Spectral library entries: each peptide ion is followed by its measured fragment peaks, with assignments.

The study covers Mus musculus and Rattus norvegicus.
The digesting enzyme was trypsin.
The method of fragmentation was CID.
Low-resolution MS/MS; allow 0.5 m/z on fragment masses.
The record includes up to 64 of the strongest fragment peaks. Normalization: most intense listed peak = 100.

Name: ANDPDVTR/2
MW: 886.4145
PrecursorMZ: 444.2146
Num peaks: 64
129.08 3
168.95 5
175.04 5 y1
185.06 3
186.02 15 b2
213.06 3
230.04 3
266.14 2
271.21 4
276.11 17 y2
283.12 7 b3-18
284.09 10 b3-17
294.14 9 y5(2+)
301.06 40 b3
334.26 3
348.85 3
351.61 14 y6(2+)
353.06 7
368.16 2
371.91 6
373.32 2
375.18 11 y3
380.40 4
381.20 7 b4-17
385.34 2
386.42 2
387.46 3
389.63 3
391.31 3
394.58 4
398.31 8 b4
399.34 5
400.15 4
400.96 2
403.31 5
404.27 6
408.85 21 y7(2+)
410.06 3
411.53 6
412.48 14
413.46 6
414.50 6
416.31 5
417.34 8
418.26 3
420.55 3
470.36 2
478.25 2
490.27 16 y4
513.47 2
543.42 3
547.30 6
587.34 100 y5
595.32 5 b6-17
596.37 2 b6-17 isotope
612.25 6 b6
631.53 5
644.33 2
675.41 5
702.36 50 y6
703.41 3 y6 isotope
724.45 3
741.49 4
759.51 8
Match confidence: 0.99